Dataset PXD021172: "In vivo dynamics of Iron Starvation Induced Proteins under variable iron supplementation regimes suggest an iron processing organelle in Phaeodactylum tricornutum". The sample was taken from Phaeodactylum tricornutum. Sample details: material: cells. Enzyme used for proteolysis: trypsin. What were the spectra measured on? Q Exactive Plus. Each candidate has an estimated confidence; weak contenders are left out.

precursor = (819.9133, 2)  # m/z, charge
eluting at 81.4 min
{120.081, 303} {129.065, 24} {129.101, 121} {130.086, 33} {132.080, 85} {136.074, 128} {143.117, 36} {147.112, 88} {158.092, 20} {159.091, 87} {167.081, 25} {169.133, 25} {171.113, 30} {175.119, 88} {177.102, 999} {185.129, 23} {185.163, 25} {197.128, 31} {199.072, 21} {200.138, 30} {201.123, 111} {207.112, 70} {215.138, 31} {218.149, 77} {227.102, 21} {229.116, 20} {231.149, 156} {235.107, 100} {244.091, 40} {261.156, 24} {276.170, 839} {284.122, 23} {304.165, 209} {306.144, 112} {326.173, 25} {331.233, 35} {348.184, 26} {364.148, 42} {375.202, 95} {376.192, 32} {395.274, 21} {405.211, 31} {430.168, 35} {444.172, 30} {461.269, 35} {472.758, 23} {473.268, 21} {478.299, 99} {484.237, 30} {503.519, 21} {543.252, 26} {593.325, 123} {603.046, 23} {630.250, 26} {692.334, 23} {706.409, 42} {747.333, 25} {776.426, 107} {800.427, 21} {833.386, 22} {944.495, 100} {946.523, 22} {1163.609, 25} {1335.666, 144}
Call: [Carbamidomethyl]-FVAENEWIDFLAK
Match probability: 75%
Also possible: other, probability 25%
Measured neutral mass: 1637.812 Da
What each peak is:
120.081	imm. F
129.101	y1-H2O
130.086	y1-NH3
143.117	int(VA-CO)
147.112	y1
159.091	imm. W
171.113	int(VA)
177.102	a1
185.129	int(LA)
200.138	y2-H2O
201.123	y2-NH3
218.149	y2
229.116	int(ID)
244.091	int(EN)
276.170	a2
304.165	b2
331.233	y3
375.202	b3
430.168	int(NEW)
444.172	int(AENE)
461.269	y4-NH3
478.299	y4
543.252	int(NEWI)
593.325	y5
706.409	y6
747.333	b6
1335.666	y11